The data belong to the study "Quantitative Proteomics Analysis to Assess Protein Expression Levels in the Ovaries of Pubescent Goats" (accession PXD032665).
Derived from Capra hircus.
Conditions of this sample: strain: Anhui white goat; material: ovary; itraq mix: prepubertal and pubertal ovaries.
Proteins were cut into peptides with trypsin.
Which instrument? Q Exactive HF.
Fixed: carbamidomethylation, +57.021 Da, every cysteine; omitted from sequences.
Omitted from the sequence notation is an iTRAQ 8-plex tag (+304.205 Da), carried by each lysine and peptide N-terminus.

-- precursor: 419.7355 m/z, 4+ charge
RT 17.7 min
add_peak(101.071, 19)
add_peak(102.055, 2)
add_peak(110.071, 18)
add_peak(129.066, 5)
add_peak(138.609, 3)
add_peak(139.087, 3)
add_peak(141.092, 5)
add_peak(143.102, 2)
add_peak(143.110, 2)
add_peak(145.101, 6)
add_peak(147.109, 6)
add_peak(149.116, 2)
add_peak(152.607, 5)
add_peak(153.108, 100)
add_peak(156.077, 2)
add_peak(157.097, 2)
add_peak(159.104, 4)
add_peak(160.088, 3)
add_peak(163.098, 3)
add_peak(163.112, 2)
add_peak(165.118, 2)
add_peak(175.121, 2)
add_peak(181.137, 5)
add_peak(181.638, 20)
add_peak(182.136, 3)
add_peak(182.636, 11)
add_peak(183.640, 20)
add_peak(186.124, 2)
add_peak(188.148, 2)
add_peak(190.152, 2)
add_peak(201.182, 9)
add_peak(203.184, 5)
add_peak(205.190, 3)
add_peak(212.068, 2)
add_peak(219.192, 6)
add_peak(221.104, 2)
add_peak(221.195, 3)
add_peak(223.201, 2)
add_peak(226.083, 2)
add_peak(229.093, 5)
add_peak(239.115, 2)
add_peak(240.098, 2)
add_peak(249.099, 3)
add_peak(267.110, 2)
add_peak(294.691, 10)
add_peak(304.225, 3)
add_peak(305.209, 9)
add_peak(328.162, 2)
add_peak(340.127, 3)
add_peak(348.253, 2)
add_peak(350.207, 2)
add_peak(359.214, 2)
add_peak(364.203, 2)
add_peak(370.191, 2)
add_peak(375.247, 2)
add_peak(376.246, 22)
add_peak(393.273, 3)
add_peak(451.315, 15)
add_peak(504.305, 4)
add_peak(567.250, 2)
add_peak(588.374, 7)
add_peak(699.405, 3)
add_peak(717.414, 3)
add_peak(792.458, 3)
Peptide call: AQQNNVEHK, 98%
Mods: only the fixed ones
Monoisotopic mass: 1674.9263 Da
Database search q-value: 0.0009
From protein: 40S ribosomal protein S7 (RPS7, A0A8C2PL01)
Position in protein: 184-192
Observed mass: 1674.913 Da
Residues the ladder does not order: Q3-V6
Peak annotations: b(1) 376.246; Imm-Q 101.071; Imm-H 110.071; y(1) 451.315; y(2)²⁺ 294.691; tag ion 305.209; y(2) 588.374; b(2) 504.305; y(3) 717.414; y(3)-H2O 699.405; y(3)-H2O²⁺ 350.207; Imm-E 102.055; a(1) 348.253; y(3)²⁺ 359.214; int NNV 328.162